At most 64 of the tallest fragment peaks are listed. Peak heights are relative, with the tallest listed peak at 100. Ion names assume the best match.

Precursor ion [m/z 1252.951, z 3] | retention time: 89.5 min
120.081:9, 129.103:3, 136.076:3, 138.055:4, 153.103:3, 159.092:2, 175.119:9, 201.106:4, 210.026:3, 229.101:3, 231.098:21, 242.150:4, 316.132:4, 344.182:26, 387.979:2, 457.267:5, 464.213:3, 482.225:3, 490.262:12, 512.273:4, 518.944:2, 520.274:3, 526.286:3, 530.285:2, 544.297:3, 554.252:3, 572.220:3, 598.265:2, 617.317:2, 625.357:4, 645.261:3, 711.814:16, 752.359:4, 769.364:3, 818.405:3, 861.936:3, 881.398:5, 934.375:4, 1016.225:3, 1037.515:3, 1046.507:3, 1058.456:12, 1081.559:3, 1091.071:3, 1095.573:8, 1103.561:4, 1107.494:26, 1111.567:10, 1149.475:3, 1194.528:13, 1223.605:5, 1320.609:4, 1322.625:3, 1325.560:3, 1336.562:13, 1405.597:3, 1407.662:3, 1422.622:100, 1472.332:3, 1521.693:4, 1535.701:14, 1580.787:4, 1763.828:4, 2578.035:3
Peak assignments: y_12 (1422.622); y_9 (1107.494); b_3 (344.182); b_2 (231.098); y_12(2+) (711.814); y_13 (1535.701); y_10 (1194.528); y_4 (490.262); b_20(2+) (1111.567); immonium F (120.081); y_1 (175.119); b_10 (1095.573); b_4 (457.267); y_7 (881.398); int PMS (316.132); y_6 (752.359); int LQ (242.150); b_6-H2O (625.357); int PM-CO (201.106); y_15 (1763.828); b_5-H2O (526.286); y_11 (1325.560); y_9(2+) (554.252); y_23-H2O(2+) (1322.625); int PM (229.101); y_12-NH3 (1405.597); b_5 (544.297); b_19-NH3(2+) (1046.507)
Potential peptides:
#1 TELISVSEVHPSRLQTTDN(deam)LLPMSPEEFDEVSR | moderate
#2 TELISVSEVHPSRLQ(deam)TTDNLLPMSPEEFDEVSR | very weak
Taxon: Homo sapiens
Observed mass: 3755.831 Da

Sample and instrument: Sampled organism(s): Homo sapiens. Experimental condition: material: kidney tissue; method: LC-MS/MS, Q Exactive HF. The protease here was trypsin. Fragmented using HCD.